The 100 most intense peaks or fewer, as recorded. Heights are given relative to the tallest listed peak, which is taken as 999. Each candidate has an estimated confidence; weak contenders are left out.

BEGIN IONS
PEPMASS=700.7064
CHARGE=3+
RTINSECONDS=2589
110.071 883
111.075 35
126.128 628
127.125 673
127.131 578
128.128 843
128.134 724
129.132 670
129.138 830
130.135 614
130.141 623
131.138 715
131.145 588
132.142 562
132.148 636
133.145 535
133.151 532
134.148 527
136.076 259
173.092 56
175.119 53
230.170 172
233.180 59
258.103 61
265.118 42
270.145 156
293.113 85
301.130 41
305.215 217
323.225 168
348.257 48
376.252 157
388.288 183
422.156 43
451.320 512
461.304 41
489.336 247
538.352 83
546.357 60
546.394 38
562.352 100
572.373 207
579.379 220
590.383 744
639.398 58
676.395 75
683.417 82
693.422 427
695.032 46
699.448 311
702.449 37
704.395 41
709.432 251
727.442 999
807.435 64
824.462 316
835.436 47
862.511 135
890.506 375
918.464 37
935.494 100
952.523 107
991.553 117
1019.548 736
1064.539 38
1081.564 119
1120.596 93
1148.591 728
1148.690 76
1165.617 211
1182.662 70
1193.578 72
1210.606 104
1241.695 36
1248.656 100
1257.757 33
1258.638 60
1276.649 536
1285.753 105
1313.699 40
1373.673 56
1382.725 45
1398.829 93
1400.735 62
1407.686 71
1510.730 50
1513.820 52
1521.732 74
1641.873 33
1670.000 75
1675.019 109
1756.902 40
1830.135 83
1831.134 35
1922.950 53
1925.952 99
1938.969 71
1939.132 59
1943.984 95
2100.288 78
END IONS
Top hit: (+304.21)-AITHYEEQMNQK(+304.21)
Conf.: near certain, 99%
Modified residues: a TMTpro tag on the N-terminus and a TMTpro tag on K12
Formula: C79[13C]14H148N20[15N]4O28S
Monoisotopic mass: 2099.0967 Da
Explained intensity: 87%
Bonds covered: 11 of 11
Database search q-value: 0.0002
Organism: Rattus norvegicus
Ions assigned:
110.07 → imm(H)
111.08 → imm(H) iso1
126.13 → tag reporter
127.13 → tag reporter
127.13 → tag reporter
128.13 → tag reporter
128.13 → tag reporter
129.13 → tag reporter
129.14 → tag reporter
130.14 → tag reporter
130.14 → tag reporter
131.14 → tag reporter
131.15 → tag reporter
132.14 → tag reporter
132.15 → tag reporter
133.15 → tag reporter
133.15 → tag reporter
134.15 → tag reporter
136.08 → imm(Y)
265.12 → internal-YE-28
293.11 → internal-YE
301.13 → internal-HY
305.22 → cleaved tag
348.26 → a1
376.25 → b1
422.16 → internal-YEE
451.32 → y1
489.34 → b2
562.35 → y2-17
572.37 → b3-18
579.38 → y2
590.38 → b3
676.40 → y3-17
693.42 → y3
695.03 → parent-17^3
699.45 → a4
709.43 → b4-18
727.44 → b4
807.44 → y4-17
824.46 → y4
862.51 → a5
890.51 → b5
935.49 → y5-17
952.52 → y5
991.55 → a6
1019.55 → b6
1064.54 → y6-17
1081.56 → y6
1120.60 → a7
1148.59 → b7
1193.58 → y7-17
1210.61 → y7
1248.66 → a8
1258.64 → b8-18
1276.65 → b8
1373.67 → y8
1407.69 → b9
1510.73 → y9
1521.73 → b10

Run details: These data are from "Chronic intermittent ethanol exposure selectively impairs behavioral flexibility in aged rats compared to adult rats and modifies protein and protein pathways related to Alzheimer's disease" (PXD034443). The sample is from Rattus norvegicus. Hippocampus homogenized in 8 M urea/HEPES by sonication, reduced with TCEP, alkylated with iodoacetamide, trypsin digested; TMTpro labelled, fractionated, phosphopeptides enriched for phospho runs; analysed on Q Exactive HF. Sample conditions: material: hippocampus; time: young adult (8 weeks old at start); tmt mix: ethanol gavage and water gavage rats; fraction: 23. The protease used was trypsin. Analysis was carried out on Q Exactive HF.